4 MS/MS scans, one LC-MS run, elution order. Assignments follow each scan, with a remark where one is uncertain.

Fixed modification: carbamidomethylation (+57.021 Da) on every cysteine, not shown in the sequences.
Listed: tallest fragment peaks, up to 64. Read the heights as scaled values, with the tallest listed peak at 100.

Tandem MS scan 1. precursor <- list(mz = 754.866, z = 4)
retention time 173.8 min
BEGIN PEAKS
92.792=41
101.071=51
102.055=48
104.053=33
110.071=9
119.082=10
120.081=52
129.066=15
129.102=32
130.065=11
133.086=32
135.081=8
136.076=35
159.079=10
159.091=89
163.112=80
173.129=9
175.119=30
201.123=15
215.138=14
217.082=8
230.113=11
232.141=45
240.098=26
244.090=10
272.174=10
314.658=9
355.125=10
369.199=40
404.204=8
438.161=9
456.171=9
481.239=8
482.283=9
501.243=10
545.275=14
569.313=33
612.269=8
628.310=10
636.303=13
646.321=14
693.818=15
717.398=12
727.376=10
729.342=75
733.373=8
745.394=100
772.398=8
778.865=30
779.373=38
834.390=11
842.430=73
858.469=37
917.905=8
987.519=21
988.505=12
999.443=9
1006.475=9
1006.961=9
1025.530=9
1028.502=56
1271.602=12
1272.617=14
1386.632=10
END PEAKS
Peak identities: 175.119 y1 +R | 232.141 y2 +G | 369.199 y3 +H | 482.283 y4 +L | 569.313 y5 +S | 729.342 y6 +C | 842.430 y7 +L | 1028.502 y8 +W | 1271.602 y10 +GW | 636.303 y10 2+ | 1386.632 y11 +D | 693.818 y11 2+ | 778.865 y13 2+ +GL | 545.275 b5 | 646.321 b6 +T | 745.394 b7 +V | 858.469 b8 +L | 987.519 b9 +E | 834.390 y14-NH3 2+ | 1006.475 y17-NH3 2+ | 628.310 b6-H2O | 314.658 b6-H2O 2+ | 727.376 b7-H2O | 717.398 a7 | 173.129 TV-CO internal | 201.123 TV internal | 217.082 DT internal | 230.113 TQ internal | 244.090 QD internal | 101.071 Q immonium | 102.055 E immonium | 104.053 M immonium | 110.071 H immonium | 159.091 W immonium | 779.373 y13 2+ isotope | 1272.617 y10 isotope
Top hit: KGDIMTVLEQDTQGLDGWWLCSLHGR isolated at M+1, probability 90%
Observed mass: 3015.435 Da (M+1 peak)

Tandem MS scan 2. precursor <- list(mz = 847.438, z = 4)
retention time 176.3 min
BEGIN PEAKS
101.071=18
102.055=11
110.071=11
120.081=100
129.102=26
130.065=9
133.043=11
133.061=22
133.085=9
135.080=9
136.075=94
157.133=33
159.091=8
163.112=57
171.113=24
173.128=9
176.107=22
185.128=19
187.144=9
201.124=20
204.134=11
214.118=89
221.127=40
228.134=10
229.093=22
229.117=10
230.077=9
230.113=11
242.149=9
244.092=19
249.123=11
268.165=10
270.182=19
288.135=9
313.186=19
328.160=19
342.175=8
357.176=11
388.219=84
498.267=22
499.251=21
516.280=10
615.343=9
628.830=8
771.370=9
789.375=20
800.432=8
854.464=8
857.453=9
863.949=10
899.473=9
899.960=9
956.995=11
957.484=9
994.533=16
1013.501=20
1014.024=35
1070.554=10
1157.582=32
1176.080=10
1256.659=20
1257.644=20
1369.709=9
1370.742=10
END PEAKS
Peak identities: 204.134 y2 +GK | 388.219 y4 +PS | 516.280 y5 +Q | 615.343 y6 +V | 994.533 y9 +HEL | 1157.582 y10 +Y | 1256.659 y11 +V | 628.830 y11 2+ | 863.949 y15 2+ | 899.473 y16 2+ +A | 956.995 y17 2+ +D | 1014.024 y18 2+ +N | 1070.554 y19 2+ +L | 249.123 b2 +FT | 129.102 y1-H2O | 498.267 y5-H2O | 499.251 y5-NH3 | 1176.080 y21-NH3 2+ | 288.135 b3-H2O | 789.375 b8-H2O | 221.127 a2 | 157.133 LA-CO internal | 185.128 LA internal | 201.124 DI-CO internal | 214.118 VN internal | 228.134 NL internal | 229.093 NN internal | 229.117 DI internal | 230.077 ND internal | 328.160 VNN internal | 342.175 NNL internal | 101.071 Q immonium | 102.055 E immonium | 110.071 H immonium | 120.081 F immonium | 136.075 Y immonium
Top hit: FTGSELATLVNNLNDAQ[+0.9840]DIIVYHELVQPSGK, probability 65%; alternatively FTGSELATLVNNLNDAQDIIVYHELVQPSGK isolated at M+1, probability 25%
Either deamidation, or the instrument picked a heavier isotope.
Observed mass: 3385.723 Da

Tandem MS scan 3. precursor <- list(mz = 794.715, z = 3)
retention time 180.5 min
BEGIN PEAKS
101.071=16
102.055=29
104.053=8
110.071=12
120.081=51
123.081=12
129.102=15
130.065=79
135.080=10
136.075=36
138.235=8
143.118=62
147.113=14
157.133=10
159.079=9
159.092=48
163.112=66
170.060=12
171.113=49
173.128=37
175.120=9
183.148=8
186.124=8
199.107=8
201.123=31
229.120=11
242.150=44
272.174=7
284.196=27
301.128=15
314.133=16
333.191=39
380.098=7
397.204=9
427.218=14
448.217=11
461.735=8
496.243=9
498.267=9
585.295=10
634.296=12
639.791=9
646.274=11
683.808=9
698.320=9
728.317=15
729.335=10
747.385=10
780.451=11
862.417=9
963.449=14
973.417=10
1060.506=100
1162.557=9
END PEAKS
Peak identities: 147.113 y1 +K | 333.191 y2 +W | 448.217 y3 +D | 634.296 y4 +W | 747.385 y5 +L | 862.417 y6 +D | 963.449 y7 +T | 1060.506 y8 +P | 1162.557 y18 2+ | 171.113 b2 +GI | 284.196 b3 +L | 129.102 y1-H2O | 143.118 a2 | 173.128 VT-CO internal | 199.107 TP internal | 201.123 VT internal | 229.120 DL internal | 242.150 LQ internal | 301.128 WN internal | 314.133 PTD internal | 427.218 PTDL internal | 101.071 Q immonium | 104.053 M immonium | 136.075 Y immonium | 159.092 W immonium
Top hit: GILQYDMWNVTPTDLWDWK isolated at M+1, probability 90%
Observed mass: 2381.123 Da (M+1 peak)

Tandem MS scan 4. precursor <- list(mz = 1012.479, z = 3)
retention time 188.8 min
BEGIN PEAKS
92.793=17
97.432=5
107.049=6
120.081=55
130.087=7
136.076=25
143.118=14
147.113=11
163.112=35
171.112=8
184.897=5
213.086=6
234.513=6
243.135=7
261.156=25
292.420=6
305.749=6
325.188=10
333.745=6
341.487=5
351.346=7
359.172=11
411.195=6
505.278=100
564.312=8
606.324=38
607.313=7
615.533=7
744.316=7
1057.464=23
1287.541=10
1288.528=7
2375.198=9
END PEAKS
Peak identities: 147.113 y1 +K | 261.156 y2 +N | 505.278 y4 +PF | 606.324 y5 +T | 1057.464 y8 +CYQ | 171.112 b2 +GL | 130.087 y1-NH3 | 143.118 a2 | 243.135 LE internal | 325.188 LNP internal | 359.172 PFN internal | 120.081 F immonium | 136.076 Y immonium
Top hit: GLNPLNAYSDLAEFLETECYQTPFNK isolated at M+1, probability 60%
Observed mass: 3034.415 Da (M+1 peak)

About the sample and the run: Sample organism: Homo sapiens. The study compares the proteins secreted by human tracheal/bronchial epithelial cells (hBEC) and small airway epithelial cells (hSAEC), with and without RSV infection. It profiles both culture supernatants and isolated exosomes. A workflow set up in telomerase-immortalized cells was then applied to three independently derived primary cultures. The enzyme used for digestion was trypsin. Fragmentation by HCD.